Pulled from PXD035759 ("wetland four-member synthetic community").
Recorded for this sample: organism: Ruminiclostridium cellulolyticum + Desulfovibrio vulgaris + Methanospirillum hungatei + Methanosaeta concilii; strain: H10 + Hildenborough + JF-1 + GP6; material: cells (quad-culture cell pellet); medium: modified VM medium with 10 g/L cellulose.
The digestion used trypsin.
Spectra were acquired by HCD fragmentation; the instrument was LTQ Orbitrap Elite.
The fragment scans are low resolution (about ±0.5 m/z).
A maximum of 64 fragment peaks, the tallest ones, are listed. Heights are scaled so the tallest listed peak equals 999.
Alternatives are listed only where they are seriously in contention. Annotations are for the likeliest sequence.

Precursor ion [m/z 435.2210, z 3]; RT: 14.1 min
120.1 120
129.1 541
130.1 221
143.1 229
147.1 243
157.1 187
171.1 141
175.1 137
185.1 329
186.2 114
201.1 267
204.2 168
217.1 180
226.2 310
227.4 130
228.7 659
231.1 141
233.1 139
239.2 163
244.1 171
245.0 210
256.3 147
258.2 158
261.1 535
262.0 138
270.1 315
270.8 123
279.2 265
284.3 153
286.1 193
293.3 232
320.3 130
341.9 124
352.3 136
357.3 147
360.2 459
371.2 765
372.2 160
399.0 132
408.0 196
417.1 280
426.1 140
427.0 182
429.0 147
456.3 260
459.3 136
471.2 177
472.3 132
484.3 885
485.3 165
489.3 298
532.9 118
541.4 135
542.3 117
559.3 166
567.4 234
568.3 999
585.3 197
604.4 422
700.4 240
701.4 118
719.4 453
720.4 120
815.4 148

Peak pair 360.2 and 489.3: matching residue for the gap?
A gap of 129.1 fits glutamate (E), residue mass 129.0.

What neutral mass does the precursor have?
Taking the proton mass 1.00728 off the m/z and then multiplying by 3 gives 1302.641 Da.

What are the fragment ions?
147.1 is y1+ +K, 261.1 is y2+ +N, 360.2 is y3+ +V, 489.3 is y4+ +E, 604.4 is y5+ +D, 719.4 is y6+ +D, 256.3 is b2+ +VR, 371.2 is b3+ +D, 484.3 is b4+ +L, 585.3 is b5+ +T, 293.3 is b5++, 700.4 is b6+ +D, 815.4 is b7+ +D, 129.1 is y1-H2O+, 244.1 is y2-NH3+, 471.2 is y4-H2O+, 239.2 is b2-NH3+, 456.3 is a4+, 372.2 is b3+ M+1, 485.3 is b4+ M+1, 701.4 is b6+ M+1, 720.4 is y6+ M+1

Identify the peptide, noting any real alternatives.
VRDLTDDEVNK
Reliability: almost certain, 99%